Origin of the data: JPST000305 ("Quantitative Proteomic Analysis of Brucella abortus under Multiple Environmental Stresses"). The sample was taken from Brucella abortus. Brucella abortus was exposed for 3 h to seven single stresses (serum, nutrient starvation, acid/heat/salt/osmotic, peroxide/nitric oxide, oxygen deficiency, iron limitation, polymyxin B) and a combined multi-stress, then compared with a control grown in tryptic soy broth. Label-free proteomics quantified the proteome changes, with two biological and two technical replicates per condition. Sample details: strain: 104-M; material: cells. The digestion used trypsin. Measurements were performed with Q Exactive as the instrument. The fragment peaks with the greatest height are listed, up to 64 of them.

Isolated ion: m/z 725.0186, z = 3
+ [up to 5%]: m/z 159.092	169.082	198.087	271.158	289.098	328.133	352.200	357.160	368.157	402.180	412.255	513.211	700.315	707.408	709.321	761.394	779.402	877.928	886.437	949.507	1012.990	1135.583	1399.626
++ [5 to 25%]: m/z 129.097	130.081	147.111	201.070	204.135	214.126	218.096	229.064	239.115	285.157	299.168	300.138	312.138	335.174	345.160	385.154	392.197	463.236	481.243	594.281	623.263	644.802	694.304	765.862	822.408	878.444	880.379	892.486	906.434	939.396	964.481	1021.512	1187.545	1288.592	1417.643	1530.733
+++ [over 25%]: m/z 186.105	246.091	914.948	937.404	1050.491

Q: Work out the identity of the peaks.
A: 147.111 [y1 +K], 204.135 [y2 +G], 335.174 [y3 +M], 392.197 [y4 +G], 463.236 [y5 +A], 623.263 [y6 +C[Carbamidomethyl]], 312.138 [y6++], 694.304 [y7 +A], 880.379 [y8 +W], 937.404 [y9 +G], 1050.491 [y10 +L], 1187.545 [y11 +H], 594.281 [y11++], 1288.592 [y12 +T], 644.802 [y12++], 1417.643 [y13 +E], 709.321 [y13++], 1530.733 [y14 +L], 765.862 [y14++], 822.408 [y15++ +I], 886.437 [y16++ +Q], 914.948 [y17++ +G], 964.481 [y18++ +V], 1021.512 [y19++ +N], 246.091 [b2 +MN], 345.160 [b3 +V], 402.180 [b4 +G], 1399.626 [y13-H2O], 700.315 [y13-H2O++], 877.928 [y16-NH3++], 906.434 [y17-NH3++], 1012.990 [y19-NH3++], 229.064 [b2-NH3], 328.133 [b3-NH3], 385.154 [b4-NH3], 513.211 [b5-NH3], 218.096 [a2], 239.115 [TH internal], 285.157 [VGQ internal], 289.098 [C[Carbamidomethyl]AG internal], 352.200 [THL internal], 368.157 [ETH internal], 412.255 [GQIL internal], 481.243 [LETH internal], 159.092 [imm. W]

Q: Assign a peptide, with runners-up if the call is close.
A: MNVGQILETHLGWAC[Carbamidomethyl]AGMGK, probability 0.99